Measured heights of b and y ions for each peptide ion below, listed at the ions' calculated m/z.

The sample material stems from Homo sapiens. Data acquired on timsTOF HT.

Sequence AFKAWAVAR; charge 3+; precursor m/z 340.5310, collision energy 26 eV
246.156(1787) "y2"
302.666(5361) "b5^2+"
345.224(2067) "y3"
347.208(3127) "b3"
416.262(2067) "y4"
418.245(2793) "b4"
602.341(2458) "y5"
604.324(3352) "b5"
673.378(10000) "y6"

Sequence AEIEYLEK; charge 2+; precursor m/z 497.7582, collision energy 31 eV
276.155(2500) "y2"
552.303(5557) "y4"
681.345(5903) "y5"
794.429(10000) "y6"
923.472(2568) "y7"

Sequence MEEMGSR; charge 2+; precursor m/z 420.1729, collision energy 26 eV
261.090(3362) "b2"
319.172(3621) "y3"
450.213(4656) "y4"
579.255(10000) "y5"
708.298(4656) "y6"

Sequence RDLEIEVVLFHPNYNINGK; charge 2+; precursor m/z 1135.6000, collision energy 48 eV
272.135(5225) "b2"
385.219(6118) "b3"
627.346(6567) "b5"
708.367(5522) "y6"
822.410(6270) "y7"
919.463(6567) "y8"
954.525(10000) "b8"
1056.522(5820) "y9"
1067.609(4329) "b9"
1214.678(6118) "b10"

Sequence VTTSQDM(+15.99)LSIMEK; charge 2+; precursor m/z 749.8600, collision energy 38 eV
276.155(6792) "y2"
389.203(4246) "b4"
407.196(8774) "y3"
517.262(3584) "b5"
520.280(10000) "y4"
607.312(7642) "y5"
632.289(9058) "b6"
720.396(4058) "y6"
867.431(6885) "y7"
892.408(4058) "b8"
982.458(5093) "y8"
1110.517(6416) "y9"
1197.549(3679) "y10"
1298.597(4341) "y11"

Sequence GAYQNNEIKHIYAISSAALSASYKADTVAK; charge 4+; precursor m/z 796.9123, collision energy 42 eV
218.150(4211) "y2"
292.129(2421) "b3"
317.218(3369) "y3"
418.266(4421) "y4"
420.188(4631) "b4"
448.248(5317) "y8^2+"
491.764(7422) "y9^2+"
527.282(3684) "y10^2+"
533.293(3894) "y5"
534.231(5474) "b5"
570.798(10000) "y11^2+"
578.281(4946) "b10^2+"
604.330(4053) "y6"
627.340(9683) "y12^2+"
634.823(3630) "b11^2+"
648.274(2947) "b6"
662.859(2316) "y13^2+"
698.378(3052) "y14^2+"
716.354(3843) "b12^2+"
732.425(3052) "y7"
741.894(1947) "y15^2+"
751.873(2421) "b13^2+"
777.316(3000) "b7"
785.410(1947) "y16^2+"
808.415(6265) "b14^2+"
841.952(2947) "y17^2+"
851.931(4263) "b15^2+"
877.470(3052) "y18^2+"
890.400(3105) "b8"
895.447(1685) "b16^2+"
895.488(2947) "y8"
930.966(3157) "b17^2+"
959.002(3630) "y19^2+"
966.484(3420) "b18^2+"
982.520(4053) "y9"
1015.544(3000) "y20^2+"
1018.495(2578) "b9"
1023.026(4368) "b19^2+"
1053.557(6265) "y10"
1066.542(2842) "b20^2+"
1140.589(7422) "y11"
1145.577(2578) "b22^2+"
1148.121(1790) "y22^2+"
1155.554(1790) "b10"
1253.674(5420) "y12"
1268.638(1632) "b11"
1324.711(2473) "y13"
1384.188(2421) "b26^2+"
1395.748(1895) "y14"

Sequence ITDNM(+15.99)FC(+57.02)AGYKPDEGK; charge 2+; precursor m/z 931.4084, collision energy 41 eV
333.177(8872) "y3"
545.257(8228) "y5"
591.244(9678) "b5"
738.313(7905) "b6"
836.415(8389) "y7"
893.436(9678) "y8"
964.473(6289) "y9"
1124.504(5483) "y10"
1189.465(5645) "b10"
1271.573(10000) "y11"

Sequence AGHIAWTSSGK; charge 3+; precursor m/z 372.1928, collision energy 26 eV
266.125(9229) "b3"
291.166(6826) "y3"
378.198(8462) "y4"
379.209(4038) "b4"
450.246(10000) "b5"
479.246(5479) "y5"

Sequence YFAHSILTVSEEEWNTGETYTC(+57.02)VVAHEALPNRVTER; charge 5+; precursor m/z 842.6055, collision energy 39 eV
311.139(3467) "b2"
382.176(2097) "b3"
405.209(1653) "y3"
416.721(4355) "b7^2+"
436.241(4839) "y7^2+"
467.245(8345) "b8^2+"
492.783(5244) "y8^2+"
519.235(1411) "b4"
528.301(3508) "y9^2+"
560.295(2500) "b10^2+"
592.823(5039) "y10^2+"
606.267(5645) "b5"
624.817(2783) "b11^2+"
661.352(4958) "y11^2+"
689.338(6450) "b12^2+"
696.871(5845) "y12^2+"
719.351(4636) "b6"
746.405(6934) "y13^2+"
753.859(3347) "b13^2+"
795.939(4878) "y14^2+"
832.435(4072) "b7"
846.899(2581) "b14^2+"
875.954(5967) "y15^2+"
903.920(1492) "b15^2+"
926.478(10000) "y16^2+"
933.483(5889) "b8"
954.444(3105) "b16^2+"
1008.010(5806) "y17^2+"
1032.551(2017) "b9"
1058.534(5244) "y18^2+"
1119.583(2339) "b10"
1123.055(3547) "y19^2+"
1151.566(5322) "y20^2+"
1184.638(1169) "y10"
1202.090(7378) "y21^2+"
1248.626(2783) "b11"
1259.111(3386) "y22^2+"
1352.151(2379) "y23^2+"
1377.668(1371) "b12"
1392.734(1331) "y12"
1444.658(2258) "b25^2+"
1506.711(3467) "b13"
1589.231(2783) "y27^2+"

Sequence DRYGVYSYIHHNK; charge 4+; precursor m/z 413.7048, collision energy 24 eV
261.156(5308) "y2"
272.135(9492) "b2"
398.215(10000) "y3"
449.730(7451) "y7^2+"
492.220(5713) "b4"
535.274(5918) "y4"
591.289(8369) "b5"
648.358(3674) "y5"
811.421(4695) "y6"
841.384(4490) "b7"
898.453(2959) "y7"